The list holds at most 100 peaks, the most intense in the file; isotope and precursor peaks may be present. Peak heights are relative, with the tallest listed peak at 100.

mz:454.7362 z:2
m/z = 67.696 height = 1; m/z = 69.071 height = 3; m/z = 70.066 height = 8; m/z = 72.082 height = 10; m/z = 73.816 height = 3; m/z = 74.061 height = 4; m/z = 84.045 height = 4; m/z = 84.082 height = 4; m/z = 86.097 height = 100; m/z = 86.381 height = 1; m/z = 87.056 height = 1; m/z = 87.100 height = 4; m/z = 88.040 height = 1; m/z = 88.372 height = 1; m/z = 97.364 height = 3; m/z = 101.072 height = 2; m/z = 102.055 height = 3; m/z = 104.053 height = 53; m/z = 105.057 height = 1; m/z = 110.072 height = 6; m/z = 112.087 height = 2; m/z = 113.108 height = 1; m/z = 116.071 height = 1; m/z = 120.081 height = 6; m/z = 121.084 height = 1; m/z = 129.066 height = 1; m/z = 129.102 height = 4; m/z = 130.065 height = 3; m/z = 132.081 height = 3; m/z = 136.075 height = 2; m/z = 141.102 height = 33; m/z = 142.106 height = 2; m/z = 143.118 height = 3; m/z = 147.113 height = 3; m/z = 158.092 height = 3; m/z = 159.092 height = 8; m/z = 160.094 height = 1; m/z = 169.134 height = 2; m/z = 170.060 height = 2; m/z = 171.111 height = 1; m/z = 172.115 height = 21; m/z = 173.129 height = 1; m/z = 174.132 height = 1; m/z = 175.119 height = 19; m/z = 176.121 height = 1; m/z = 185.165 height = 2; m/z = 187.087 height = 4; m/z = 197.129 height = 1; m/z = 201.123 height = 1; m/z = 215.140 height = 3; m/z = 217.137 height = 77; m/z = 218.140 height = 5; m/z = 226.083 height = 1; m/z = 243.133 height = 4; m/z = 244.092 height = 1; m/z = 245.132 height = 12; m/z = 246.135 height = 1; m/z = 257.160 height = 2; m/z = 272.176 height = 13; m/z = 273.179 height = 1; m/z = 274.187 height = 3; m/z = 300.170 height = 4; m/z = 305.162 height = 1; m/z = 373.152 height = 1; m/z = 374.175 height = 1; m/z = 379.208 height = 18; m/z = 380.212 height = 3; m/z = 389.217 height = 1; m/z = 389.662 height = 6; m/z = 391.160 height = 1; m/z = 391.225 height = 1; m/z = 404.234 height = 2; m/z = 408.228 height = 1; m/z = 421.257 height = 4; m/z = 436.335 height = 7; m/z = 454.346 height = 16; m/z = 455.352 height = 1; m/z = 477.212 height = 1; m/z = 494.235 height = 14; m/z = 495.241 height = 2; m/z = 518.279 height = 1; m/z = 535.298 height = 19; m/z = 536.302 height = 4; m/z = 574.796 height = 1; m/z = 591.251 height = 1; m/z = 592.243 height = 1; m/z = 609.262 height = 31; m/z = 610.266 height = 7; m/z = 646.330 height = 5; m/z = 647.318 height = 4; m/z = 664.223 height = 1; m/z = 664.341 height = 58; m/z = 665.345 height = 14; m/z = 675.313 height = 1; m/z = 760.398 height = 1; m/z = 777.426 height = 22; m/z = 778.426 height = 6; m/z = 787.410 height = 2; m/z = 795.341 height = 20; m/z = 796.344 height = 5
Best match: MLENFVR
Confidence: 0.99
Other candidates: none
PTMs: none
Calculated monoisotopic mass: 907.4586 Da
Matched intensity: 61%
Bonds covered: 6 of 6
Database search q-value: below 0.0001
From protein: GMP synthase [glutamine-hydrolyzing] (guaA, A1B8B9)
Protein's organism: Paracoccus denitrificans
Stretches of unproven order: none
Identified fragments:
72.082	imm(V)
84.045	imm(E-H2O)
86.097	imm(L/I)
87.056	imm(N)
87.100	imm(L/I) iso1
102.055	imm(E)
104.053	imm(M)
105.057	imm(M) iso1
112.087	imm(R-NH3)
120.081	imm(F)
121.084	imm(F) iso1
158.092	y1-NH3
175.119	y1
176.121	y1 iso1
215.140	LE-CO internal
217.137	a2
218.140	a2 iso1
226.083	EN-H2O internal
243.133	LE internal
244.092	EN internal
245.132	b2
246.135	b2 iso1
257.160	y2-NH3
274.187	y2
373.152	ENF-H2O internal
374.175	b3
389.217	y6^2
391.160	ENF internal
421.257	y3
535.298	y4
536.302	y4 iso1
646.330	y5-H2O
647.318	y5-NH3
664.341	y5
665.345	y5 iso1
760.398	y6-NH3
777.426	y6
778.426	y6 iso1

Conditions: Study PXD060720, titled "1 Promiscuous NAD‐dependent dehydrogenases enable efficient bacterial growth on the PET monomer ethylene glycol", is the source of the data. organism=Paracoccus denitrificans SD1. Conditions of this sample: material: cells. Digestion: trypsin. MS/MS on Orbitrap Exploris 480, fragmentation by HCD.